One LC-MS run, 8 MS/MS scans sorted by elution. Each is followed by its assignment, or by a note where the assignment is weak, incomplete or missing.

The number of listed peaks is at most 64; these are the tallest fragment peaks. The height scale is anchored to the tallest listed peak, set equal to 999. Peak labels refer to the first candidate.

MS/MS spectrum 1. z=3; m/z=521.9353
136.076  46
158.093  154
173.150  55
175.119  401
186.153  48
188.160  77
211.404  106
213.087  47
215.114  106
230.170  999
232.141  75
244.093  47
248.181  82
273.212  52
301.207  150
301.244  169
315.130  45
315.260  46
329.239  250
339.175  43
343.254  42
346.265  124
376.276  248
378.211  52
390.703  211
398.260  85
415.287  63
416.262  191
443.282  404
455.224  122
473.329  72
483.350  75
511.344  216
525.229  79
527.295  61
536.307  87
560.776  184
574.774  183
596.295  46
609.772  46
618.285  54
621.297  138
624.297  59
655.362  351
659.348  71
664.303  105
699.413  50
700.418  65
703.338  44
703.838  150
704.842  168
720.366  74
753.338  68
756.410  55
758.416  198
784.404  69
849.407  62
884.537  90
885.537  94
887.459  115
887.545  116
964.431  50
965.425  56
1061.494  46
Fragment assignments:
  175.119 y1
  232.141 y2
  416.262 y4
  659.348 y7
  758.416 y8
  455.224 y9++
  618.285 y12++
  329.239 b1
  443.282 b2
  655.362 b4
  158.093 y1-NH3
  215.114 y2-NH3
  527.295 y5-H2O
  609.772 y12-NH3++
  301.244 a1
  415.287 a2
  244.093 internal-GGE
  315.130 internal-GGEA
  230.170 tag ion
First choice: [+229.1629]-VNPDEVGGEALGR with a sodium ion in place of a proton (+21.982 Da) (unlocalised)
Probability correct: 90%

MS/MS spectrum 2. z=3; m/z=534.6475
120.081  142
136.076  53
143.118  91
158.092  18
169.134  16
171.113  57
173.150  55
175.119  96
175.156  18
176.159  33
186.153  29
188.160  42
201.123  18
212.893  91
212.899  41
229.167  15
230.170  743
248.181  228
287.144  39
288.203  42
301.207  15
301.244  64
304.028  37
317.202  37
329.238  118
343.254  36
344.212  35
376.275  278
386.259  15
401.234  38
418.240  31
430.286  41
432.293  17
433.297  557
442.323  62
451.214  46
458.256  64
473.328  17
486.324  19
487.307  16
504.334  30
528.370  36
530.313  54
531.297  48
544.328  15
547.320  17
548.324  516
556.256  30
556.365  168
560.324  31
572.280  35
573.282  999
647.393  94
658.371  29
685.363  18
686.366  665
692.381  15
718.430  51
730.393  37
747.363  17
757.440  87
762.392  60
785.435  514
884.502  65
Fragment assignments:
  376.275 y1
  433.297 y2
  548.324 y3
  647.393 y4
  718.430 y5
  344.212 b1
  458.256 b2
  573.282 b3
  686.366 b4
  785.435 b5
  884.502 b6
  530.313 y3-H2O
  531.297 y3-NH3
  556.256 b3-NH3
  658.371 a4
  757.440 a5
  143.118 internal-VA-CO
  171.113 internal-VA
  230.170 tag ion
First choice: [+229.1629]-NNDLVVAVN[+0.9840]GK[+229.1629]
Probability correct: 99%
Elemental formula: C64[13C]8H122N16[15N]2O22
Error: +1.0 ppm
Explained intensity: 71%
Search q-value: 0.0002

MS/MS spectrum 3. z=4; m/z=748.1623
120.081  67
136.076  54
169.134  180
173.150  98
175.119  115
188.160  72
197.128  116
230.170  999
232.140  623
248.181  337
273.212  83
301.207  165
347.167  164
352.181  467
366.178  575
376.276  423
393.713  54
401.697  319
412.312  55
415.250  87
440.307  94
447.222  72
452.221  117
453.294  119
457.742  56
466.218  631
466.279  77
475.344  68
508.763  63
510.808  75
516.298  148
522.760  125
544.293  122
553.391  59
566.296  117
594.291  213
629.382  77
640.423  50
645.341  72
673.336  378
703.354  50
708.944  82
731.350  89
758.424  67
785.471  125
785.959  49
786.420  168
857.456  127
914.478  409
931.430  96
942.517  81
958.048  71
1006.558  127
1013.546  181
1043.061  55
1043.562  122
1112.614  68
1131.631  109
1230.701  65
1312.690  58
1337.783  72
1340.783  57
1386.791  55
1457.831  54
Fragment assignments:
  376.276 y1
  453.294 y4++
  510.808 y5++
  447.222 b2
  594.291 b3
  731.350 b4
  366.178 b4++
  401.697 b5++
  931.430 b6
  466.218 b6++
  522.760 b7++
  1230.701 y7-H2O
  566.296 a3
  703.354 a4
  645.341 internal-N[+0.9840]DK[+229.1629]G
  120.081 Imm-F
  230.170 tag ion
First choice: [+229.1629]-GC[+57.0215]FHAEIVPVTTTVLN[+0.9840]DK[+229.1629]GDK[+229.1629]
Probability correct: 70%
Could also be: [+229.1629]-GC[+57.0215]FHAEIVPVTTTVLNDK[+229.1629]GDK[+229.1629] selected as M+1 - 5%

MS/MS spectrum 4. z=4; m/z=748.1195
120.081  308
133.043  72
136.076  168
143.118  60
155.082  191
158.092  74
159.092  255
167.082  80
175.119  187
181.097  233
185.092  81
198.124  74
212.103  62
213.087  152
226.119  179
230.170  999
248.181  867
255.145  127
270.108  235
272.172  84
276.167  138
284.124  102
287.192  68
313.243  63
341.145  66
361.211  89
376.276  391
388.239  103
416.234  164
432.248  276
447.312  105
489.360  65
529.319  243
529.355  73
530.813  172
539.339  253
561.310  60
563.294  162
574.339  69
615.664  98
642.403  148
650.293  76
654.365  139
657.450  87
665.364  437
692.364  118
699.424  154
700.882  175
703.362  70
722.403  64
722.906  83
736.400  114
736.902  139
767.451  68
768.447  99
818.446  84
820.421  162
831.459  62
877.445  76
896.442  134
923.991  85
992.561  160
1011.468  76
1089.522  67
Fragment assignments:
  175.119 y1
  287.192 b1
  416.234 b2
  529.319 b3
  642.403 b4
  699.424 b5
  158.092 y1-NH3
  388.239 a2
  120.081 Imm-F
  133.043 Imm-C(cam)
  230.170 tag ion
First choice: [+229.1629]-GELLGC[+57.0215]FGLTEPNHGSDPGGMETRAR selected as M+2
Probability correct: 85%
Elemental formula: C122[13C]4H200N37[15N]O42S2
Explained intensity: 25%
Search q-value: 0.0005

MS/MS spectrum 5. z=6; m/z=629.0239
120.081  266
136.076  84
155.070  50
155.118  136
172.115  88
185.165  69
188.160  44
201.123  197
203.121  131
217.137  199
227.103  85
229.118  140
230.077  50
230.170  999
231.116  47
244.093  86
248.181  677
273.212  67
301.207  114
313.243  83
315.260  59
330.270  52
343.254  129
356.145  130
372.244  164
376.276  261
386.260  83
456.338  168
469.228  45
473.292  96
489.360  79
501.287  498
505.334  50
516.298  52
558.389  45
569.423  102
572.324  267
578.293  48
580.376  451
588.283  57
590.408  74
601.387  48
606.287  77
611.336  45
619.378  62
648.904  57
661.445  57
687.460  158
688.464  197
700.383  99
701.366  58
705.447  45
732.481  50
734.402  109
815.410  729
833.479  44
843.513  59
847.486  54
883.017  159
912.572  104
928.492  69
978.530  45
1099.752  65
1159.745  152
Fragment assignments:
  833.479 y13++
  301.207 b1
  372.244 b2
  501.287 b3
  572.324 b4
  700.383 b6
  815.410 b7
  928.492 b8
  611.336 b5-H2O
  273.212 a1
  473.292 a3
  244.093 internal-GAD
  356.145 internal-PEE
  469.228 internal-PEEL
  606.287 internal-PEELH
  619.378 internal-NFK[+229.1629]
  734.402 internal-DNFK[+229.1629]
  120.081 Imm-F
  230.170 tag ion
First choice: [+229.1629]-AAEAGADLVMLDNFK[+229.1629]PEELHPTAATLK[+229.1629]AR selected as M+2
Probability correct: 85%
Elemental formula: C159[13C]12H279N40[15N]3O49S
Explained intensity: 44%
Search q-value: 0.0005

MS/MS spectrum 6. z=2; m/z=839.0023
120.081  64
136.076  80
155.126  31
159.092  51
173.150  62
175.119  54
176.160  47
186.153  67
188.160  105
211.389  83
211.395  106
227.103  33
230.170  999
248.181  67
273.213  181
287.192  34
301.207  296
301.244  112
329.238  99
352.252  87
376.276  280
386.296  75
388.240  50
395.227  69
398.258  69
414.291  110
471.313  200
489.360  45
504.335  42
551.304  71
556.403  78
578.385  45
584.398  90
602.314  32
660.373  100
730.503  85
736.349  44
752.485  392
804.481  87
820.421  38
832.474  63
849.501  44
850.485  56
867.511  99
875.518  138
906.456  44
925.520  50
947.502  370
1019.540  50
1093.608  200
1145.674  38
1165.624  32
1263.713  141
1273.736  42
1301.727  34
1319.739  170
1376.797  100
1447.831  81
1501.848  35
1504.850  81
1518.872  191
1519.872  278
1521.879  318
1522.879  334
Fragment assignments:
  376.276 y1
  504.335 y2
  730.503 y4
  867.511 y5
  1093.608 y7
  1263.713 y9
  1376.797 y10
  301.207 b1
  414.291 b2
  471.313 b3
  584.398 b4
  947.502 b7
  1301.727 b10
  849.501 y5-H2O
  850.485 y5-NH3
  273.213 a1
  386.296 a2
  556.403 a4
  1273.736 a10
  230.170 tag ion
First choice: [+229.1629]-AIGLPEDLIQK[+229.1629] with a sodium ion in place of a proton (+21.982 Da); the site is not settled
Probability correct: 90%

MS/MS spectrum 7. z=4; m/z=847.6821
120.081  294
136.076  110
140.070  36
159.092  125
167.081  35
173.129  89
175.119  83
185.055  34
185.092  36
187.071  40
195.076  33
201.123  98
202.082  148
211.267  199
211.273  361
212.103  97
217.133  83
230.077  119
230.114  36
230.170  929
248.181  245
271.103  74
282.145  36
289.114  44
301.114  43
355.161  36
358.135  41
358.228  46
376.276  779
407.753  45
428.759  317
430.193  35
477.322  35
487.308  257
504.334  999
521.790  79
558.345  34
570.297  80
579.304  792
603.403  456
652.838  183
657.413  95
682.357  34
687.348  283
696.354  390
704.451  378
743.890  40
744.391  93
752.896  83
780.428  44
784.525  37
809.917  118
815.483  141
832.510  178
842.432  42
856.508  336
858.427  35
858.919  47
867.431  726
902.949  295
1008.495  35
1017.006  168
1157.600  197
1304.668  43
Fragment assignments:
  376.276 y1
  504.334 y2
  603.403 y3
  704.451 y4
  832.510 y5
  856.508 b5
  428.759 b5++
  521.790 b7++
  1157.600 b8
  579.304 b8++
  1304.668 b9
  652.838 b9++
  696.354 b10++
  752.896 b11++
  809.917 b12++
  867.431 b13++
  902.949 b14++
  1017.006 b16++
  487.308 y2-NH3
  815.483 y5-NH3
  407.753 y5-H2O++
  570.297 b8-H2O++
  687.348 b10-H2O++
  743.890 b11-H2O++
  858.427 b13-H2O++
  858.919 b13-NH3++
  1008.495 b16-NH3++
  173.129 internal-SL-CO
  187.071 internal-GE
  201.123 internal-SL
  202.082 internal-SN
  212.103 internal-QT-H2O
  230.077 internal-ND
  230.114 internal-QT
  271.103 internal-SSN-H2O
  289.114 internal-SSN
  301.114 internal-NDA
  430.193 internal-SLND
  120.081 Imm-F
  230.170 tag ion
  744.391 b11-H2O++ iso1
First choice: [+229.1629]-RLLEDGEDFSLNDALDSSNSM[+15.9949]QTVQK[+229.1629] selected as M+1
Probability correct: 85%
Elemental formula: C136[13C]8H234N36[15N]2O53S
Explained intensity: 84%
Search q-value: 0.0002

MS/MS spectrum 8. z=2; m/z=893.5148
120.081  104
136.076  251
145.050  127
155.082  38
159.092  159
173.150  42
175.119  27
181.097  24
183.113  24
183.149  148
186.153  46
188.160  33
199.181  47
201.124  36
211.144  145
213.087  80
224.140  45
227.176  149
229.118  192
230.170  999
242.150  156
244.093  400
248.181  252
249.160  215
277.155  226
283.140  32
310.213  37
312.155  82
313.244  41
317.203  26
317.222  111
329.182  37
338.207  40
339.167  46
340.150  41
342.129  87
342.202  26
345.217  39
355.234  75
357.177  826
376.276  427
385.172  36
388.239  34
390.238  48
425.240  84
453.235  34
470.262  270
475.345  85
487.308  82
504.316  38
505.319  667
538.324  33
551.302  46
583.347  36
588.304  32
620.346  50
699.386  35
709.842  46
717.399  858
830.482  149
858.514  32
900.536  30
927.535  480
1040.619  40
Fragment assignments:
  376.276 y1
  505.319 y2
  620.346 y3
  717.399 y4
  830.482 y5
  927.535 y6
  1040.619 y7
  229.118 b2
  357.177 b3
  470.262 b4
  583.347 b5
  487.308 y2-H2O
  699.386 y4-H2O
  339.167 b3-H2O
  340.150 b3-NH3
  453.235 b4-NH3
  201.124 a2
  329.182 a3
  183.149 internal-IP-CO
  199.181 internal-LI-CO
  211.144 internal-IP
  213.087 internal-PD
  227.176 internal-LI
  242.150 internal-QL
  244.093 internal-DQ
  249.160 internal-IY-CO
  277.155 internal-IY
  342.129 internal-PDE
  355.234 internal-QLI
  390.238 internal-LIY
  136.076 Imm-Y
  230.170 tag ion
First choice: LDQLIYIPLPDEK[+229.1629]
Probability correct: 99%
Elemental formula: C81[13C]4H137N16[15N]O24
Error: +1.3 ppm
Explained intensity: 80%
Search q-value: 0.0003

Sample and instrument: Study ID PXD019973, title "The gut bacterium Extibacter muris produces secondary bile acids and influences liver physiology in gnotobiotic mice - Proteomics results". The sample was prepared from Mus musculus. Sample conditions: material: liver. The proteins were cleaved with trypsin. The spectra were recorded on Q Exactive HF.